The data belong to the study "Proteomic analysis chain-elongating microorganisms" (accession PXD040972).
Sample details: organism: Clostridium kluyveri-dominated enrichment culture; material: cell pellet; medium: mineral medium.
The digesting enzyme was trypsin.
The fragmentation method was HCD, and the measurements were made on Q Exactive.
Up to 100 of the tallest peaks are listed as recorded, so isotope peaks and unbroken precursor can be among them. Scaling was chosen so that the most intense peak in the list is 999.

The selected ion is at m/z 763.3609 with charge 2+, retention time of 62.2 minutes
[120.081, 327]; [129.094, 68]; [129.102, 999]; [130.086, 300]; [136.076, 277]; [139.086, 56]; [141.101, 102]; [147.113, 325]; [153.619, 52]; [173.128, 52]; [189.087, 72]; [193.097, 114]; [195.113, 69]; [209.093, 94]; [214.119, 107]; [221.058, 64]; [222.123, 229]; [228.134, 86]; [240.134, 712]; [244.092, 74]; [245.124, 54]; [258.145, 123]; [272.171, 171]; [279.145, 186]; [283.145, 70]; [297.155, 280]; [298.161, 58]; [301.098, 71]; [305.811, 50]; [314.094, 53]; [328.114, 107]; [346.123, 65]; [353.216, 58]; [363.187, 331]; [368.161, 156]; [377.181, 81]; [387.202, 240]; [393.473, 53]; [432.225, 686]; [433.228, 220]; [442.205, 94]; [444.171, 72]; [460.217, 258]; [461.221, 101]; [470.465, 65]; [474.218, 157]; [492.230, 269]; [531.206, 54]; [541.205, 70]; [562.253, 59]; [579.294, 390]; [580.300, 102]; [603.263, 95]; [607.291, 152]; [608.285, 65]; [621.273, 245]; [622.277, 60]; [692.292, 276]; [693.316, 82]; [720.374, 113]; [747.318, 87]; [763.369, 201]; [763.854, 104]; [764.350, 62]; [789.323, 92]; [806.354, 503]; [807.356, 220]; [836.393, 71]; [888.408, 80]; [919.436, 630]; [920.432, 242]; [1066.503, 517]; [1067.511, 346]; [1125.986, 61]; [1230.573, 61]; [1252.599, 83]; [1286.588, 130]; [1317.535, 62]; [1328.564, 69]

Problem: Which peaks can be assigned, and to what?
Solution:
mz,ion
147.11,y1
363.19,y3
492.23,y4
621.27,y5
806.35,y7
919.44,y8
1066.50,y9
1286.59,y11
240.13,b2
297.16,b3
460.22,b4
607.29,b5
720.37,b6
129.10,y1-18
130.09,y1-17
258.15,y2-18
474.22,y4-18
603.26,y5-18
789.32,y7-17
222.12,b2-18
279.15,b3-18
442.21,b4-18
432.23,a4
579.29,a5
228.13,int. LN
328.11,int. EES-18
346.12,int. EES
368.16,int. GYF
444.17,int. NAEE
120.08,Imm-F
136.08,Imm-Y
298.16,b3+i
433.23,a4+i
461.22,b4+i
580.30,a5+i
622.28,y5+i
807.36,y7+i
920.43,y8+i
1067.51,y9+i

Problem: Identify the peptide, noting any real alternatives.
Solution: [Gln->pyro-Glu]-QKGYFLNAEESEK
Chance of being right: 0.99